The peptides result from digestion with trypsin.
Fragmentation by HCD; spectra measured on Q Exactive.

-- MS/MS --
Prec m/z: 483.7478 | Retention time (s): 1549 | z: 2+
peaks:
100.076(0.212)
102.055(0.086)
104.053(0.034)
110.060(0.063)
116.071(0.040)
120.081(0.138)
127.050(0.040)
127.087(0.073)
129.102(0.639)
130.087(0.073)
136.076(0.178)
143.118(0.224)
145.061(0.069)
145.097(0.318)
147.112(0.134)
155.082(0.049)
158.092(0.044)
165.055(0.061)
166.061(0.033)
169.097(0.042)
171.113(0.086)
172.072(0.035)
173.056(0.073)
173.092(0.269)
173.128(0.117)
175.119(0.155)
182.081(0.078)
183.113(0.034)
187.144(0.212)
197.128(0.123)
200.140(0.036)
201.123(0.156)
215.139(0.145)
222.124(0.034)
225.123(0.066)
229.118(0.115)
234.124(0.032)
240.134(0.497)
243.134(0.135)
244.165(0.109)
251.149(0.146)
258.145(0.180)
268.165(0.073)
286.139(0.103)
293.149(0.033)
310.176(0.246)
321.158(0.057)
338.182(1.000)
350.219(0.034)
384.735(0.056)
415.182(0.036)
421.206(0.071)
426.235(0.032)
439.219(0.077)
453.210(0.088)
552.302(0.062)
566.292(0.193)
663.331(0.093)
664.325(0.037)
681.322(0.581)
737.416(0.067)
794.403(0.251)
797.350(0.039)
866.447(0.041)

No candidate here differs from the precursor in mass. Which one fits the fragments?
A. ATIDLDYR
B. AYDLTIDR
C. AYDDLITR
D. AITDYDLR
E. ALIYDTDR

Selected: A, ATIDLDYR.

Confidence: near certain, 99%
Peaks accounted for: 136.076 imm. Y, 145.097 a2, 155.082 b2-H2O, 158.092 y1-NH3, 173.092 b2, 175.119 y1, 268.165 b3-H2O, 321.158 y2-NH3, 338.182 y2, 453.210 y3, 566.292 y4, 681.322 y5, 794.403 y6